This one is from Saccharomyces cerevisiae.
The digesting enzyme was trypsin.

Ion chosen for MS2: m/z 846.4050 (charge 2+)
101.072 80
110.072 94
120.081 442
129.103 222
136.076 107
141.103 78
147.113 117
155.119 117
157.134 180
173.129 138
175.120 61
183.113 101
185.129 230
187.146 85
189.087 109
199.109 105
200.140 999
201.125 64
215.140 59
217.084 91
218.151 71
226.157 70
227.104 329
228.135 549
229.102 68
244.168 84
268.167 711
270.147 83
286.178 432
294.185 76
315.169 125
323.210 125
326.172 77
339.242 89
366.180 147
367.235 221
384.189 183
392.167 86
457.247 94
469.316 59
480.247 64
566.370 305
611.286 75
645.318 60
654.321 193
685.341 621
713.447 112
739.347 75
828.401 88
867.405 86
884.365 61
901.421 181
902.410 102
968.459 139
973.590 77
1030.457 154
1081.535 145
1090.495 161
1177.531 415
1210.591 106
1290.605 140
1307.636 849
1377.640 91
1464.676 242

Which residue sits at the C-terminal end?
Lysine, K.

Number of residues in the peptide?
The peptide has 14 residues.

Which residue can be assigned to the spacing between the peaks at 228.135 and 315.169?
Observed difference: 87.034. Matching residue: serine (S). Residue mass: 87.032.

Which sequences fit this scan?
NISSIFESEPMYFK
Confidence in the match: 0.99
Other candidates: n/a

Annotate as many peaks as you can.
Imm-F 120.081
y1-H2O 129.103
Imm-Y 136.076
y1 147.113
a2 200.140
b2 228.135
y2 294.185
b3 315.169
b4-H2O 384.189
PMY internal 392.167
y3 457.247
b6-NH3 645.318
y5 685.341
y7 901.421
y8 1030.457
y9 1177.531
y10 1290.605
y11 1377.640
y12 1464.676

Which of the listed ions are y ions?
y1, y2, y3, y5, y7, y8, y9, y10, y11 and y12.